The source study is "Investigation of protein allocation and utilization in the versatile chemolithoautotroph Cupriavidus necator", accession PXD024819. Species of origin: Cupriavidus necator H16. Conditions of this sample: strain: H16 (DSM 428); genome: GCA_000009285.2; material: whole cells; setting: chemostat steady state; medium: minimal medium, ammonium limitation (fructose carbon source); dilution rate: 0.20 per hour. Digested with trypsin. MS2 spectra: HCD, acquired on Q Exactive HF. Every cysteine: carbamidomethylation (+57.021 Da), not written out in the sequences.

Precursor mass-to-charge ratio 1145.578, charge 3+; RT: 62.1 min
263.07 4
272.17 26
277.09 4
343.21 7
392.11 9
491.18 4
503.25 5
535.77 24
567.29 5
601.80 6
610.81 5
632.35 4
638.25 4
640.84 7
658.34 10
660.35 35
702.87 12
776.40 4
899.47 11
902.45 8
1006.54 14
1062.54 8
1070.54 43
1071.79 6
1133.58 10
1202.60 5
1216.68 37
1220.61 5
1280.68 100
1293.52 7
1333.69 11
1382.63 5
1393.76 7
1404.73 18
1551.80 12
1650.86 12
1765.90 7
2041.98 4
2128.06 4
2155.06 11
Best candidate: REQFVPAAYASLAFVDM(+15.99)EIPLPAGQNM(+15.99)LAPR 0.99
Monoisotopic mass: 3433.7163 Da
Matched intensity: 94%
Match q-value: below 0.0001
Peak identities:
263.07 4 int DM(+15.99)
272.17 26 y2
277.09 4 int M(+15.99)E
343.21 7 y3
392.11 9 int DM(+15.99)E
491.18 4 int VDM(+15.99)E
503.25 5 ?
535.77 24 y10^2
567.29 5 b10^2
601.80 6 b11-H2O^2
610.81 5 b11^2
632.35 4 a5
638.25 4 ?
640.84 7 y12^2
658.34 10 b12-H2O^2
660.35 35 b5
702.87 12 b13^2
776.40 4 b14^2
899.47 11 b8
902.45 8 y8
1006.54 14 y10-CH4SO
1062.54 8 b9
1070.54 43 y10
1071.79 6 ?
1133.58 10 b10
1202.60 5 b11-H2O
1216.68 37 y12-CH4SO
1220.61 5 b11
1280.68 100 y12
1293.52 7 ?
1333.69 11 b12
1382.63 5 ?
1393.76 7 y13
1404.73 18 b13
1551.80 12 b14
1650.86 12 b15
1765.90 7 b16
2041.98 4 b18
2128.06 4 ?
2155.06 11 b19